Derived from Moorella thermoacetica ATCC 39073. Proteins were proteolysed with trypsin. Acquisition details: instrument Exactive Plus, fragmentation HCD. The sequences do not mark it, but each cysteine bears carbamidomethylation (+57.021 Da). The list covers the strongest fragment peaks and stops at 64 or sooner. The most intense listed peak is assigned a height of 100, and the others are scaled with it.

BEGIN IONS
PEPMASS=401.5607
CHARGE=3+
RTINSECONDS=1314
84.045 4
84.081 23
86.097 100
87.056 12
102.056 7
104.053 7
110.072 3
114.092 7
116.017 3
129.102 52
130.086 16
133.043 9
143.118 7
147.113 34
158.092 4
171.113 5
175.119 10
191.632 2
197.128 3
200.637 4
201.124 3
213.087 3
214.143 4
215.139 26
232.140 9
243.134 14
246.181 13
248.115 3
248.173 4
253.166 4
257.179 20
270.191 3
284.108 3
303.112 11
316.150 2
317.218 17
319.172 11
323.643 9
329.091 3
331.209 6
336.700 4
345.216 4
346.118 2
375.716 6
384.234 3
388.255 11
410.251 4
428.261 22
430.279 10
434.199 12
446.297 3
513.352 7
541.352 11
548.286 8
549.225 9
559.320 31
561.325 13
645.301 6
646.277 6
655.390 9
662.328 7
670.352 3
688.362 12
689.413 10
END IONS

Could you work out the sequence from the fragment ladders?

The uncharged mass of the precursor at m/z 401.5607 (3+) is 1201.660 Da.

With water plus a proton (19.018) as the starting point, the y ladder from the C-terminus reads:
y1 147.113: +128.095 = K
y2 246.181: +99.068 = V
y3 317.218: +71.037 = A
y4 388.255: +71.037 = A
y5 548.286: +160.031 = C(+57.02)
y6 662.328: +114.042 = N
Remaining mass between the last y ion and MH+: 540.34 = residues not identified by this step

We read the b series from the N-terminus, starting from a proton (1.007):
b2 270.191: +269.184 = a gap, perhaps L/I + R
b4 428.261: +158.070 = a gap, perhaps A + S, or G + T
b6 655.390: +227.129 = a gap, perhaps A + R, or L/I + N, or Q + V

Given the precursor mass, the b ion at 428.261 and the y ion at 662.328 break bonds that are 113.09 apart: L/I

That gives <269.184><158.070>LNCAAVK; these steps do not settle the rest. Each L may be isoleucine.

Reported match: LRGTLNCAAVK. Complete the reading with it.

269.184 = LR (calculated 269.185)
158.070 = GT (calculated 158.069)
Peptide mass: 1201.660 Da (calculated).

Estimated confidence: firm
What each peak is:
84.081 → immonium K-NH3
86.097 → immonium L/I
87.056 → immonium N
129.102 → y1-H2O+
130.086 → y1-NH3+
133.043 → immonium C(cam)
147.113 → y1+
246.181 → y2+
253.166 → b2-NH3+
270.191 → b2+
303.112 → CAA internal
317.218 → y3+
346.118 → NCA internal
388.255 → y4+
410.251 → b4-H2O+
428.261 → b4+
548.286 → y5+
645.301 → y6-NH3+
655.390 → b6+
662.328 → y6+